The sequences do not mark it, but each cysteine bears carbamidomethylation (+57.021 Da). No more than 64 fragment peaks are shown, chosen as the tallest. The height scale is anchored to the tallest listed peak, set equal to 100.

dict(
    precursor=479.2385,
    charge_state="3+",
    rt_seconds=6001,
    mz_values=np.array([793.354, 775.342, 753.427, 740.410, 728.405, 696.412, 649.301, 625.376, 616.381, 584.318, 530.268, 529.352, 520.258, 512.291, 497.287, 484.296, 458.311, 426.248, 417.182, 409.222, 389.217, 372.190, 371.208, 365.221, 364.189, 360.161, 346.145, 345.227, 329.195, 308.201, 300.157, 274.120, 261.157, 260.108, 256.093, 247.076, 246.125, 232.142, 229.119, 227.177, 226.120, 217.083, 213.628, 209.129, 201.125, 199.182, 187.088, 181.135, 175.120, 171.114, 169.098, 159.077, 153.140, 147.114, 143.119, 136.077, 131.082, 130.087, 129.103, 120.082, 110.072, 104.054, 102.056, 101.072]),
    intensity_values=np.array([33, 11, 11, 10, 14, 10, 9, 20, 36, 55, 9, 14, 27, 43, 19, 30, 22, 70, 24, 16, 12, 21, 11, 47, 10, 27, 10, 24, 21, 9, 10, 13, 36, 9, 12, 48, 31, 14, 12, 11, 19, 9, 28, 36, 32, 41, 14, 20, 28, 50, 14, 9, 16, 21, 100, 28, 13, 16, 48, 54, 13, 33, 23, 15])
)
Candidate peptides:
#1 AVMDLLGSEMQNK, probability 99%
PTMs: none | Measured neutral mass: 1434.694 Da | Residues whose order the peaks leave open: A1-V2, M3-D4, G7-S8
Interpreted peaks:
m/z 143.12: a2
m/z 171.11: b2
m/z 129.10: y1-H2O
m/z 261.16: y2
m/z 793.35: y7
m/z 104.05: immonium M
m/z 360.16: y6-NH3^2
m/z 520.26: y4
m/z 417.18: b4
m/z 102.06: immonium E
m/z 372.19: y3-NH3
m/z 147.11: y1
m/z 130.09: y1-NH3
m/z 101.07: immonium Q
m/z 131.08: y2^2
m/z 389.22: y3
m/z 775.34: y7-H2O
m/z 371.21: y3-H2O
m/z 346.15: int(VMD)
m/z 649.30: y5
m/z 530.27: b5

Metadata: Organism of origin: Candida albicans. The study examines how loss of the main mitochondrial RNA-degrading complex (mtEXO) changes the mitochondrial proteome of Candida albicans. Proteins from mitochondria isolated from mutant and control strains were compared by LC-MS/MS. Experimental condition: material: isolated mitochondria; extract: FASP trypsin digest. Proteins were digested with trypsin. The instrument in this experiment was LTQ Orbitrap Elite; ions were fragmented by HCD.